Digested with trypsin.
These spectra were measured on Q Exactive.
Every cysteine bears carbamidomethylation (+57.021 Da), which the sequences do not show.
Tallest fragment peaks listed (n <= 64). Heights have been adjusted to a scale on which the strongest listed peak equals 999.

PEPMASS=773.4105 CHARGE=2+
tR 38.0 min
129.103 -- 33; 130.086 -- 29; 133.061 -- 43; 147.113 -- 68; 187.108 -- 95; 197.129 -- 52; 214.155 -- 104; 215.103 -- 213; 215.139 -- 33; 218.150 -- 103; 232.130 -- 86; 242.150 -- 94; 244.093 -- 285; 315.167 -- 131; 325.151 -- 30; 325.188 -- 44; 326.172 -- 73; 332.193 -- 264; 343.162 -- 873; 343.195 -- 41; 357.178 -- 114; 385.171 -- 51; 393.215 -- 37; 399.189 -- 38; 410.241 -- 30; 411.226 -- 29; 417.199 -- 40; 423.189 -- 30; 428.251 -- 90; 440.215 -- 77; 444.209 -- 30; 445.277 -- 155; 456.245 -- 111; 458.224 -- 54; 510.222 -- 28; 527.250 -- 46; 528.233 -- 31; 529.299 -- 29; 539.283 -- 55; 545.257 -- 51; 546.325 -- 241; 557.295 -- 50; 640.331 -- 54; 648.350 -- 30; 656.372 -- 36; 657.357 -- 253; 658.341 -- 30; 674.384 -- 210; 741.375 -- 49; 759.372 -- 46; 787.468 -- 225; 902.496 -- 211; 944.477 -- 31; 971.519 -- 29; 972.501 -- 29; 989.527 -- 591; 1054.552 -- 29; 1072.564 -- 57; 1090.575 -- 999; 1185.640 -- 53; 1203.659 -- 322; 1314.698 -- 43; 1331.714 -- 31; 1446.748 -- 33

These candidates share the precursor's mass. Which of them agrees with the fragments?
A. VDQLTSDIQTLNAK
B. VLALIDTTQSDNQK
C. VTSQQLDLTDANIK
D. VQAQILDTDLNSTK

The answer is VDQLTSDIQTLNAK, option A. Compare the matched b and y ions: 17 for A, 2 for B, 4 for C and 2 for D.

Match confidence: firm, 99%
What each peak is:
129.103,y1-H2O
130.086,y1-NH3
147.113,y1
187.108,a2
197.129,internal LT-H2O
214.155,internal QL-CO
215.103,b2
215.139,internal LT
218.150,y2
242.150,internal QL
244.093,internal DQ
315.167,a3
325.151,b3-H2O
325.188,internal QLT-H2O
332.193,y3
343.162,b3
343.195,internal QLT
357.178,internal DQL
417.199,internal LTSD
428.251,y4-NH3
444.209,internal SDIQ
445.277,y4
456.245,b4
458.224,internal DQLT
529.299,y5-NH3
539.283,b5-H2O
546.325,y5
557.295,b5
656.372,y6-H2O
657.357,y6-NH3
674.384,y6
787.468,y7
902.496,y8
971.519,y9-H2O
972.501,y9-NH3
989.527,y9
1072.564,y10-H2O
1090.575,y10
1185.640,y11-H2O
1203.659,y11
1314.698,y12-NH3
1331.714,y12
1446.748,y13